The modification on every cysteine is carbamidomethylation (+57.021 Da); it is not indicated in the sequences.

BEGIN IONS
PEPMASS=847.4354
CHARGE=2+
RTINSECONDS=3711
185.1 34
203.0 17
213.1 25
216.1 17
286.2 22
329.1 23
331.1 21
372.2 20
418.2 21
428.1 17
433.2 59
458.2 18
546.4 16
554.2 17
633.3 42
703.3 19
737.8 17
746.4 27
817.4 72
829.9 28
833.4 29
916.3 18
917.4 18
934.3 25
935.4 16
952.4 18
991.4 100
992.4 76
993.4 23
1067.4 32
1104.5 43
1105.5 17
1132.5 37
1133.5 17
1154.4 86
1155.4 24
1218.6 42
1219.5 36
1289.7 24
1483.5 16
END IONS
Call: TTTTANLGTSLSLN(+0.98)GNK
ID confidence: favoured, 65%
Other candidates: TTTTANLGTSLSLNGN(+0.98)K - outside chance, 30%
Too few site-determining ions to place the modification firmly.
From protein: Septum site-determining protein MinD (minD, D6GSJ5)
Fragment assignments (first sequence): b2-H2O = 185.1 | b2 = 203.0 | b3-H2O = 286.2 | y4 = 433.2 | b5-H2O = 458.2 | y5 = 546.4 | y6 = 633.3 | b7 = 703.3 | y7 or y15++ = 746.4 | y8 = 833.4 | y9 = 934.3 | y9 iso1 = 935.4 | y10 = 991.4 | y10 iso1 = 992.4 | y11 = 1104.5 | y11 iso1 = 1105.5 | y12 = 1218.6 | y12 iso1 = 1219.5 | y13 = 1289.7

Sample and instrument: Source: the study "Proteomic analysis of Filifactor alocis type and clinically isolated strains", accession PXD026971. organism=Filifactor alocis. The sample: material: cells; medium: fastidious anaerobe agar; time: 3 days; extract: tryptic digest (PreOmics iST). The digestion used trypsin. Mass spectrometer: Orbitrap Fusion. Fragmentation method: HCD. The fragment scans are low resolution (about ±0.5 m/z).